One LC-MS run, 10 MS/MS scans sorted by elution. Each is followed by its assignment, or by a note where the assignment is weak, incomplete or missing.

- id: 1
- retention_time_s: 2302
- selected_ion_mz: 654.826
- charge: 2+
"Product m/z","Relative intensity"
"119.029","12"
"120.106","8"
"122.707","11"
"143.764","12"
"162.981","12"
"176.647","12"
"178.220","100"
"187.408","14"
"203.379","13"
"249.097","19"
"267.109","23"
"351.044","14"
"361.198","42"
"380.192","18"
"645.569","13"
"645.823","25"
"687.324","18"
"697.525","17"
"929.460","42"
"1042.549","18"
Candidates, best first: {"EHIK(+114.04)NPDWR": "firm"}
Peak annotations:
ion	m/z
b2-H2O	249.097
b2	267.109
y2	361.198
b3	380.192
parent-H2O++	645.823
y5	687.324
y6	929.460
y7	1042.549

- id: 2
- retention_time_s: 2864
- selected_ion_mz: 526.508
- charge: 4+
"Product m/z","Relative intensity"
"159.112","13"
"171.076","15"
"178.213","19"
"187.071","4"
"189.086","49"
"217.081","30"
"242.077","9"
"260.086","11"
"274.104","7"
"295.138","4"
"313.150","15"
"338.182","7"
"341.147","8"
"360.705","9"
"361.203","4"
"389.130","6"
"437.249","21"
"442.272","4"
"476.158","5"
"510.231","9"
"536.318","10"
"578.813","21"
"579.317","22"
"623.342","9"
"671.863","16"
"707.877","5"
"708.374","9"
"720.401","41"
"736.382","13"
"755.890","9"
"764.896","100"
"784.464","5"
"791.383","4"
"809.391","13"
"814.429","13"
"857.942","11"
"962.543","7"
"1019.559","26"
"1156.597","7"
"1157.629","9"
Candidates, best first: {"SEGDSVGESVHGK(+114.04)PSVVYR": "firm"}
Peak annotations:
ion	m/z
int. EG	187.071
a2	189.086
b2	217.081
int. GDS-H2O	242.077
int. GDS	260.086
b3	274.104
y2	338.182
y6++	360.705
b4	389.130
y3	437.249
b5	476.158
y4	536.318
y9++	578.813
y9++ iso1	579.317
y11++	671.863
y6	720.401
y12++	736.382
y13-H2O++	755.890
y13++	764.896
y14++	814.429
y15++	857.942
y7	962.543
y8	1019.559

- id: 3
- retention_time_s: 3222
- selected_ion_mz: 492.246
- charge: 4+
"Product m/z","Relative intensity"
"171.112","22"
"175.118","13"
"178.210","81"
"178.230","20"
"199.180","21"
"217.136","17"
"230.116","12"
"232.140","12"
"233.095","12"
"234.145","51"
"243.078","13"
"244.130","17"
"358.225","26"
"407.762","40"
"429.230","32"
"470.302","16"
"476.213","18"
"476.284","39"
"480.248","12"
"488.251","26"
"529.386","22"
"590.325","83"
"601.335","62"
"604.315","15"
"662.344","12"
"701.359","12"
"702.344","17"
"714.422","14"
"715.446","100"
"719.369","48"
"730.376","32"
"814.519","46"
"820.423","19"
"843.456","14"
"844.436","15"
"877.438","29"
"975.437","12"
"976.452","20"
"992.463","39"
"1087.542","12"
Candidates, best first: {"IDKLMIEMDGTENK(+114.04)SK": "firm"}
Peak annotations:
ion	m/z
y2	234.145
int. DK	244.130
b4	470.302
y3	476.284
int. DKLM	488.251
y4	590.325
b5	601.335
y5-H2O	701.359
y5-NH3	702.344
b6	714.422
y5	719.369
y6	820.423
b7	843.456
y7	877.438
y8-NH3	975.437
y8	992.463

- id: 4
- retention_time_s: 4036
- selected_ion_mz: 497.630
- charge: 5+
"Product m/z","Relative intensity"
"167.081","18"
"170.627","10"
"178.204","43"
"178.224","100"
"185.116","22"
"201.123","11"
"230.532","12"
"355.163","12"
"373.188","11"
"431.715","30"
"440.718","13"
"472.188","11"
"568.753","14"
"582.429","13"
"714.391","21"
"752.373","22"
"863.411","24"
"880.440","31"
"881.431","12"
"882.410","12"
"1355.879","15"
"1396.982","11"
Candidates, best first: {"EMFGYMK(+114.04)LHPEDFPEEDKK": "tentative"}
Peak annotations:
ion	m/z
y6++	373.188
y9++	568.753
y13++	863.411

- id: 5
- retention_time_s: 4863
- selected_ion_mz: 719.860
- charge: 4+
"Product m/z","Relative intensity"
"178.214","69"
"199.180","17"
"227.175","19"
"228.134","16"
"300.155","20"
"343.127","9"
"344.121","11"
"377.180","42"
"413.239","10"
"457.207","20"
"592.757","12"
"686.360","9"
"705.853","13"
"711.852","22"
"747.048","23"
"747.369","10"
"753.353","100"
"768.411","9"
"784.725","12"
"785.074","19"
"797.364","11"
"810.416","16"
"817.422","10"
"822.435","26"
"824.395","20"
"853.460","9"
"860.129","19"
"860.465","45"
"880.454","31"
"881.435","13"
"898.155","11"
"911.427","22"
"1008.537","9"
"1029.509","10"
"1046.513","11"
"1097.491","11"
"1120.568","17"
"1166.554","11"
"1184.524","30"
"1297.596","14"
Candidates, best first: {"LNNDPGWK(+114.04)NLTVILSDASAPGEGEHK": "good"}
Peak annotations:
ion	m/z
b2	228.134
int. NND	344.121
y7++	377.180
b4	457.207
y12++	592.757
y14++	705.853
y7	753.353
b7	797.364
y8	824.395
y17-H2O++	853.460
y9	911.427
y11	1097.491
y12	1184.524
y13	1297.596

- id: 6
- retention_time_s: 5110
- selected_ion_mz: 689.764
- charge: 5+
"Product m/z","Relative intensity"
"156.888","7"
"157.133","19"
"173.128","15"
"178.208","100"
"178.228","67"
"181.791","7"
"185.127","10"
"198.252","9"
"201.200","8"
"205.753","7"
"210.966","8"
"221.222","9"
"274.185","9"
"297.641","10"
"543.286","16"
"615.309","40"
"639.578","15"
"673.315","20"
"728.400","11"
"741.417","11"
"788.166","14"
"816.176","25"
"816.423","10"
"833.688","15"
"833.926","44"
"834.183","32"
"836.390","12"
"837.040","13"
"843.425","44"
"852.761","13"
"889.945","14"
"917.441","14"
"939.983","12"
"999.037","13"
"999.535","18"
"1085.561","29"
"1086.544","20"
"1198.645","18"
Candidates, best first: {"IANC(+57.02)IVHSTDKGPNSALVQQLIK(+114.04)DLPDEVR": "good"}
Peak annotations:
ion	m/z
a2	157.133
b2	185.127
y2	274.185
y8++	543.286
y5	615.309
y6	728.400
y7	843.425
b17++	889.945
y8	1085.561
y9	1198.645

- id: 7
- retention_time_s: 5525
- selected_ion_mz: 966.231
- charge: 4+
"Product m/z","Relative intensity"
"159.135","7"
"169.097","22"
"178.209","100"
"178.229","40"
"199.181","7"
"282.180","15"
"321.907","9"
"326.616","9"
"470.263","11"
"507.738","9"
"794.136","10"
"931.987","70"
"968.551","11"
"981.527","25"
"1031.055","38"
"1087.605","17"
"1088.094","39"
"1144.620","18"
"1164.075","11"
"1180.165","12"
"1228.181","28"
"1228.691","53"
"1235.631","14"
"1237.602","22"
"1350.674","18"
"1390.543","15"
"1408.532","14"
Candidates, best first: {"INSNYEFC(+57.02)DTYPAIIVVPTSVKDDDLSK(+114.04)VAAFR": "tentative"}
Peak annotations:
ion	m/z
int. PAI	282.180
y16++	931.987
y17++	981.527
y18++	1031.055
y19++	1087.605
y22++	1228.181
y22++ iso1	1228.691
y10	1235.631
y11	1350.674
b11-NH3	1390.543

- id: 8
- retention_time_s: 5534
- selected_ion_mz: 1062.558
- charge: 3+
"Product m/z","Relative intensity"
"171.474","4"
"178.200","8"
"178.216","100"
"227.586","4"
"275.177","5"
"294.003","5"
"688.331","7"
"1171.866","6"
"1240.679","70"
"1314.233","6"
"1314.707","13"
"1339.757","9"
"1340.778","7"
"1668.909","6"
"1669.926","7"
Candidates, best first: {"ADVTTAFPTLGTDQVSELVPGK(+114.04)EELNIVK": "tentative"}
Peak annotations:
ion	m/z
b7-H2O	688.331
y10	1240.679
y11	1339.757
y14	1668.909
y14 iso1	1669.926

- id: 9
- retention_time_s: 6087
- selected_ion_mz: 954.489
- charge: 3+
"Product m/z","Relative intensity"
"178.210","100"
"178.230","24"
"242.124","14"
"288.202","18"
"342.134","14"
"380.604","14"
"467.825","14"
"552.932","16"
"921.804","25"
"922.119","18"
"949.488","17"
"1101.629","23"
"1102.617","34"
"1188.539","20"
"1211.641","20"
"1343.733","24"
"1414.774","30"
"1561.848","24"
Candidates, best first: {"VPEDPTQC(+57.02)FLLFANQTEK(+114.04)DIILR": "tentative"}
Peak annotations:
ion	m/z
y2	288.202
int. PED	342.134
y8	1101.629
y10	1343.733
y11	1414.774
y12	1561.848

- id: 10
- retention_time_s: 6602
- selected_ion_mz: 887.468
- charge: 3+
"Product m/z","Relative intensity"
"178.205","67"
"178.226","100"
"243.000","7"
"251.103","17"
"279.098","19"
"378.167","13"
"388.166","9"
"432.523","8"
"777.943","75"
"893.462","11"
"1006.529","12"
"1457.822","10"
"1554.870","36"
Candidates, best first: {"DYVLDC(+57.02)NILPPLLQLFSK(+114.04)QNR": "good"}
Peak annotations:
ion	m/z
a2	251.103
b2	279.098
b3	378.167
int. C(+57.02)NI	388.166
y12++	777.943
y6	893.462
y11	1457.822
y12	1554.870

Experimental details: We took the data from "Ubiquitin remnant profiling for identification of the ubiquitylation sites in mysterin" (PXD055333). The sample was prepared from Homo sapiens. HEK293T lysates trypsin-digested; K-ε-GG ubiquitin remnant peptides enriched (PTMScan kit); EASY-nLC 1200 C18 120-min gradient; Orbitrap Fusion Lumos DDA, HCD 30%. Sample conditions: strain: HEK293T; material: cells; genotype: mysterin RING finger mutant (H4014N) overexpression; extract: K-ε-GG ubiquitin remnant peptide enrichment. Cleavage enzyme: trypsin. Fragmentation was carried out by HCD, with Orbitrap Fusion Lumos as the instrument.